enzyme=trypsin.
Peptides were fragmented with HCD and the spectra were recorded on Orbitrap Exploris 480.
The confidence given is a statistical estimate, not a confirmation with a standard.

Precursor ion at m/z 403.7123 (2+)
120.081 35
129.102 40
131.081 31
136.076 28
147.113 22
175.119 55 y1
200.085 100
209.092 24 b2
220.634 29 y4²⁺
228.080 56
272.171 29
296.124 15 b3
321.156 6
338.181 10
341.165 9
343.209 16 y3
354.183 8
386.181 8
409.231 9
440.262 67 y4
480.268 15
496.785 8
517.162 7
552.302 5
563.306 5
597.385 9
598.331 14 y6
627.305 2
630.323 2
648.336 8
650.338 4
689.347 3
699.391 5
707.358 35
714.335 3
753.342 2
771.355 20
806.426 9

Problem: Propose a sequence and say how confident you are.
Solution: (-17.03)-QPSAPPAR
How sure: 98%

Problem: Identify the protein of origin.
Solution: Coiled-coil domain-containing protein 8 (CCDC8, Q9H0W5), residues 163 to 170.

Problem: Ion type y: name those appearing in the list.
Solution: y1, y3, y4 and y6.

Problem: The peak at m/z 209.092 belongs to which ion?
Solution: The ion b2 gives the peak at m/z 209.092; it corresponds to the first 2 residues (QP), charge 1+.

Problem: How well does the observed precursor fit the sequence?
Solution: Against the calculated m/z of 403.7114, the error is +2.2 ppm.